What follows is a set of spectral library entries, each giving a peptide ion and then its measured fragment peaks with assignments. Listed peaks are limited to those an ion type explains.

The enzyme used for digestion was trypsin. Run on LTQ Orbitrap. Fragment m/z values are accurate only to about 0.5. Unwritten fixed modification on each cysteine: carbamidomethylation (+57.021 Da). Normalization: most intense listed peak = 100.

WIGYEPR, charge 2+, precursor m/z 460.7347
255.27 : 6% <y2-NH3>
272.27 : 38% <y2 or a2>
300.22 : 34% <b2>
451.48 : 33% <parent-H2O 2+>
520.25 : 2% <b4>
564.41 : 3% <y4>
621.47 : 100% <y5>
649.48 : 3% <b5>
Confidence: 0.98

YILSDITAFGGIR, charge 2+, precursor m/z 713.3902
277.18 : 14% <b2>
345.32 : 24% <y3>
402.36 : 55% <y4>
549.33 : 89% <y5>
592.33 : 23% <b5>
620.50 : 64% <y6>
704.74 : 100% <parent-H2O 2+>
705.47 : 81% <b6>
834.60 : 41% <y8>
859.47 : 23% <b8-H2O>
877.32 : 45% <b8>
949.72 : 19% <y9>
1024.72 : 40% <b9>
1036.62 : 29% <y10>
1081.68 : 29% <b10>
1138.56 : 17% <b11>
1149.62 : 89% <y11>
1150.52 : 14% <y11 isotope>
1251.89 : 26% <b12>
Confidence: 0.99

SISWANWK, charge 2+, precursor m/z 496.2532
173.07 : 16% <a2>
201.09 : 15% <b2>
288.33 : 3% <b3>
396.26 : 6% <y6 2+>
447.49 : 4% <y3>
456.44 : 3% <b4-H2O>
474.27 : 5% <b4>
475.28 : 1% <b4 isotope>
487.51 : 49% <parent-H2O 2+>
518.31 : 8% <y4>
704.56 : 8% <y5>
791.49 : 100% <y6>
Confidence: 0.98

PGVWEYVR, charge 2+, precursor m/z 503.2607
155.07 : 16% <b2>
175.18 : 5% <y1>
226.13 : 4% <a3>
254.23 : 24% <b3>
274.32 : 3% <y2>
437.30 : 23% <y3>
438.27 : 5% <y3 isotope>
440.21 : 11% <b4>
494.22 : 21% <parent-H2O 2+>
551.32 : 5% <b5-H2O>
566.32 : 32% <y4>
567.46 : 7% <y4 isotope>
569.39 : 9% <b5>
570.47 : 4% <b5 isotope>
732.36 : 3% <b6>
733.40 : 2% <b6 isotope>
752.46 : 100% <y5>
753.55 : 42% <y5 isotope>
831.52 : 5% <b7>
832.60 : 3% <b7 isotope>
851.44 : 24% <y6>
852.51 : 13% <y6 isotope>
908.46 : 23% <y7>
909.55 : 12% <y7 isotope>
Confidence: 0.99

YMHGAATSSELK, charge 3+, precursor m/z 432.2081
260.33 : 3% <y2>
423.14 : 28% <y9-H2O 2+>
426.41 : 100% <parent-H2O 3+>
735.40 : 3% <y7>
Confidence: 0.98